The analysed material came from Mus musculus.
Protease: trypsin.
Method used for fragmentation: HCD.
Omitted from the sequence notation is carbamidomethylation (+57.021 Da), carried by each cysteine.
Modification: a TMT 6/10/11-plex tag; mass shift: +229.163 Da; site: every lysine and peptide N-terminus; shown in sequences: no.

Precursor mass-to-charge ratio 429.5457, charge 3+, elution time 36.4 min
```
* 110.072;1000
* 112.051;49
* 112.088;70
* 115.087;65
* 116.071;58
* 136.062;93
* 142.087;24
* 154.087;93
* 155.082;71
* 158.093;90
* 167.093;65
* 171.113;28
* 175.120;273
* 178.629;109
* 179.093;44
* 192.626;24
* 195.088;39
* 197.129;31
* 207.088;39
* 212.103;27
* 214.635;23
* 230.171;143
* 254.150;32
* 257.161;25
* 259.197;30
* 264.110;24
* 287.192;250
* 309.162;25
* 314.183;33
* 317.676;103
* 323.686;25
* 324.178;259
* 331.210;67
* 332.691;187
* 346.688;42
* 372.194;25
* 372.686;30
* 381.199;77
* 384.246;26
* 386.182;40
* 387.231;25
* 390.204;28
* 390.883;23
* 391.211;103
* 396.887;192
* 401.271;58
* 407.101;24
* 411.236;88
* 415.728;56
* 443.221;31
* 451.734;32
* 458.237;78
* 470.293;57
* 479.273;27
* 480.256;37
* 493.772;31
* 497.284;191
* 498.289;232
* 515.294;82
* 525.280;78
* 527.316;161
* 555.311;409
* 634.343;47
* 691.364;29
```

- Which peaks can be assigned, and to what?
  y1 175.12, y3 331.21, y4^2 214.64, b1 287.19, b2 384.25, b3 498.29, b4 555.31, b5^2 346.69, y1-NH3 158.09, y2-NH3 257.16, y3-NH3 314.18, y4-NH3 411.24, y5-H3PO4 497.28, y6-H3PO4 634.34, y6-H3PO4^2 317.68, y7-H3PO4 691.36, y9-H3PO4^2 451.73, b6-H3PO4^2 381.20, b8-H3PO4^2 458.24, a1 259.20, a3 470.29, a4 527.32, precursor-H3PO4^3 396.89, int. PG 155.08, int. GH-CO 167.09, int. GH 195.09, int. PN 212.10, int. PGV 254.15, imm. H 110.07, imm. R-NH3 112.09, tag ion 230.17

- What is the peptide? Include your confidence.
  GPNGHS(ph)PGVR
Probability: 99%
Runners-up: nothing close

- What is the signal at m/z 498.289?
  Assignment for m/z 498.289: b3, i.e. the first 3 residues (GPN), charge 1+.

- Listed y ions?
  y1, y3 and y4.

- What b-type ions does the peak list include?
  b1, b2, b3, b4 and b5.

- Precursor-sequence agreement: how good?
  Calculation gives m/z 429.5450, hence an error of +1.7 ppm.